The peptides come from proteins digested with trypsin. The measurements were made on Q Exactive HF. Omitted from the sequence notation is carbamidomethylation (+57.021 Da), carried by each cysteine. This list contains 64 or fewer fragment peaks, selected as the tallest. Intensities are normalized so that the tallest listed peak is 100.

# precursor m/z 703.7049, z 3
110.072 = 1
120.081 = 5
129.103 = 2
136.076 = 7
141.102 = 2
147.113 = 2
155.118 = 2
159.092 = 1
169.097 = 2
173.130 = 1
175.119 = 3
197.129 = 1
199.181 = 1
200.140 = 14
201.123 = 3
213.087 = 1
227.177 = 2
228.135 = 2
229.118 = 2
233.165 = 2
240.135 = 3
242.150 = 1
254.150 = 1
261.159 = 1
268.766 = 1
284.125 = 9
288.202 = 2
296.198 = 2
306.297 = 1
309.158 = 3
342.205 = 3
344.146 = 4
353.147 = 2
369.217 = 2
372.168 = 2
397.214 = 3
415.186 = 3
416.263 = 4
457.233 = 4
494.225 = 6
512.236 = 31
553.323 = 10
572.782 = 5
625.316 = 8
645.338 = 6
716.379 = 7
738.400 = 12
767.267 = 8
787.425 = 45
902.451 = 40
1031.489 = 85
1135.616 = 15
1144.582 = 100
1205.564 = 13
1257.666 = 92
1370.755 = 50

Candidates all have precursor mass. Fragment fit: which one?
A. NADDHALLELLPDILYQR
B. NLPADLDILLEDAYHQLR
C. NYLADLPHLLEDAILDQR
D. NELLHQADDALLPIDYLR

Option: B; peptide: NLPADLDILLEDAYHQLR.

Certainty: 99%
Matched peaks: {"Imm-H": 110.07, "Imm-Y": 136.08, "internal PA-CO": 141.10, "internal PA": 169.10, "y1": 175.12, "internal IL-CO": 199.18, "a2": 200.14, "internal DL-CO": 201.12, "internal IL": 227.18, "b2": 228.14, "internal DL": 229.12, "internal QL": 242.15, "internal PAD": 284.13, "y2": 288.20, "internal LDI": 342.21, "internal DLD": 344.15, "internal AYH": 372.17, "internal ADLD": 415.19, "y3": 416.26, "internal DLDI": 457.23, "b5-NH3": 494.23, "internal PADLD": 512.24, "y4": 553.32, "y5": 716.38, "y6": 787.43, "y7": 902.45, "y8": 1031.49, "y9": 1144.58, "y10": 1257.67, "y11": 1370.76}